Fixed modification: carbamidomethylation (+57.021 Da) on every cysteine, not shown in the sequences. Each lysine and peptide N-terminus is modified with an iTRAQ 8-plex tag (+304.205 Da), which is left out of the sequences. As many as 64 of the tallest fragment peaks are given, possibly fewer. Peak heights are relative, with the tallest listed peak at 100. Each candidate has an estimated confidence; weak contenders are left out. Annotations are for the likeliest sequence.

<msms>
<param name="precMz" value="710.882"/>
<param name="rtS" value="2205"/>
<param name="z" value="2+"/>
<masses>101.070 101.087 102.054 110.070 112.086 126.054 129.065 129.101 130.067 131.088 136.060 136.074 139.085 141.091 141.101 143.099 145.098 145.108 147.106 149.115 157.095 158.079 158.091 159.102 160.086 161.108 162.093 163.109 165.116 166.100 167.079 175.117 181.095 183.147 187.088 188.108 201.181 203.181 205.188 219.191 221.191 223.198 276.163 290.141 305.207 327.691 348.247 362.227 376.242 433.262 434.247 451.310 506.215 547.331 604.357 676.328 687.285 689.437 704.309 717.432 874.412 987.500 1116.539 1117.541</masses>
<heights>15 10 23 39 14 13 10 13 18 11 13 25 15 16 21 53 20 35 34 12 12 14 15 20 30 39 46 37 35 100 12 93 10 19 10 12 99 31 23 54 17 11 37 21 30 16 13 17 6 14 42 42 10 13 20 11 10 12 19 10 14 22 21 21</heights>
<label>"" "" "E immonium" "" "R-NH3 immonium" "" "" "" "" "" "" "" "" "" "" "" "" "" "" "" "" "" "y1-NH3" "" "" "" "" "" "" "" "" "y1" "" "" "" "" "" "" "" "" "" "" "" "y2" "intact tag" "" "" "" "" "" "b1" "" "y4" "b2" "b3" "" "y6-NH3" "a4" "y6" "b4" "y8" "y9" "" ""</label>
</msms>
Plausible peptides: {"ELGLPTSEDR": "very high"}
Modified residues: only the fixed ones | Calculated monoisotopic mass: 1419.7512 Da | Explained intensity: 23% | From protein: Nuclear migration protein nudC (nudC, Q9VVA6) | Protein positions: 299-308 | Taxon: Drosophila melanogaster | Order not shown by the fragments: P5-T6, S7-E8

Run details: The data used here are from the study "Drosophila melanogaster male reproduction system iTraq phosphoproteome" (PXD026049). Species: Drosophila melanogaster. Conditions of this sample: material: male reproductive system (testis, accessory gland, ejaculatory duct, ejaculatory bulb); extract: TiO2 phosphopeptide enrichment; mixed conditions: Wolbachia wMel-infected and uninfected males, 3 replicates each. The proteins had been digested by trypsin. Instrument: Q Exactive HF (fragmentation by HCD).